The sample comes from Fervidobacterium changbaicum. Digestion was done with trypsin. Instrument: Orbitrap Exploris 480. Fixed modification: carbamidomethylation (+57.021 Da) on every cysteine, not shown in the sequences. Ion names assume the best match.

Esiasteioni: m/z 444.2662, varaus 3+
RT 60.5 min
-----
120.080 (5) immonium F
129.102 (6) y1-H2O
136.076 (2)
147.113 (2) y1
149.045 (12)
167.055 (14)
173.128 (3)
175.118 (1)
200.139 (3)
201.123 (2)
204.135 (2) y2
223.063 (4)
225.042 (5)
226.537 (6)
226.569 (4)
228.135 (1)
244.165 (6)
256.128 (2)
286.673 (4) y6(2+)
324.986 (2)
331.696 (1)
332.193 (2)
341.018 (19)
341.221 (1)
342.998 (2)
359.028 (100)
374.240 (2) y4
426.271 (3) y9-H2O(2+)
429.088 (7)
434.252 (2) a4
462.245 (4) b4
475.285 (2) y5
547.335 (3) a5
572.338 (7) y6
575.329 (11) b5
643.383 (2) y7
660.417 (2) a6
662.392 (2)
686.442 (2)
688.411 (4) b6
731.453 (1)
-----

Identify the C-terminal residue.
K, that is, lysine.

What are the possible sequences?
RSFALLAPTGIGK, firm, 99%

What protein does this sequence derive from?
Reverse gyrase (rgy, A0ABX5QV74), residues 94 to 106.

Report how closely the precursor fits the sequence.
The calculated m/z is 444.2662, so the error is -0.1 ppm.

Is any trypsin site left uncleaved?
The chain stayed uncut after R1, which makes 1.